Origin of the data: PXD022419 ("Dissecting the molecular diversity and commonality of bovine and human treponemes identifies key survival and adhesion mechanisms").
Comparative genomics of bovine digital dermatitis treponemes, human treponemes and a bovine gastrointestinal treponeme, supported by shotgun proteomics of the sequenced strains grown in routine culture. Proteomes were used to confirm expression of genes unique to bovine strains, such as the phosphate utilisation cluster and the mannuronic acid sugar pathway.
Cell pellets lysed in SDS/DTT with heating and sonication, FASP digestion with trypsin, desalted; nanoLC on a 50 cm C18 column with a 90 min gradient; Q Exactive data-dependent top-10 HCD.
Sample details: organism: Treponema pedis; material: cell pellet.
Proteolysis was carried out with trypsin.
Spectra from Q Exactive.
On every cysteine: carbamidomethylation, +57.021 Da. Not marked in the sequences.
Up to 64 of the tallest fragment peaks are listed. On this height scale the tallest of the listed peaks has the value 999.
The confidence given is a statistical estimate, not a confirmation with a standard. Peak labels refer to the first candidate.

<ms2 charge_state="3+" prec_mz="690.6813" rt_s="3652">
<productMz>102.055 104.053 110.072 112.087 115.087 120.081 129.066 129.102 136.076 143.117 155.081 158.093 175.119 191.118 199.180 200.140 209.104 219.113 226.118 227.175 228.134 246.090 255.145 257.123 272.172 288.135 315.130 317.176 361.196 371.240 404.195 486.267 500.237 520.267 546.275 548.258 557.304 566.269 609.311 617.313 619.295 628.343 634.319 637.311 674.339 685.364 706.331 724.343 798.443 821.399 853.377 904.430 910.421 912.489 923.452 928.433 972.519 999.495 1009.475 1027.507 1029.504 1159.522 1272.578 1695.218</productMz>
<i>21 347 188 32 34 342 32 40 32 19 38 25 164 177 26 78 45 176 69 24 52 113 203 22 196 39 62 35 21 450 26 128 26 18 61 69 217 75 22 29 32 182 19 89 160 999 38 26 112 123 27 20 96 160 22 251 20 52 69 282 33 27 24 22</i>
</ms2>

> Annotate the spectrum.
175.119 y(1); 272.172 y(2); 371.240 y(3); 486.267 y(4); 557.304 y(5); 628.343 y(6); 685.364 y(7); 798.443 y(8); 912.489 y(9); 566.269 b(4); 637.311 b(5); 724.343 b(6); 928.433 b(8); 1027.507 b(9); 1272.578 b(11); 158.093 y(1)-NH3; 255.145 y(2)-NH3; 548.258 b(4)-H2O; 619.295 b(5)-H2O; 706.331 b(6)-H2O; 910.421 b(8)-H2O; 102.055 a(1); 288.135 a(2); 609.311 a(5); 129.066 internal GA; 200.140 internal NL-CO; 209.104 internal HA; 228.134 internal NL; 246.090 internal MN; 315.130 internal GAAD; 104.053 immonium M; 110.072 immonium H; 112.087 immonium R-NH3; 120.081 immonium F

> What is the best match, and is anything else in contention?
EWLHASFGVMNLGAADVPR 99%

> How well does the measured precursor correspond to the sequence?
The deviation from the calculated m/z of 690.6790 is +3.3 ppm.

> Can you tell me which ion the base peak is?
m/z 685.364 corresponds to y(7), i.e. the last 7 residues (GAADVPR), charge 1+.

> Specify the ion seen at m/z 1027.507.
The peak at m/z 1027.507 is b(9): the first 9 residues (EWLHASFGV), charge 1+.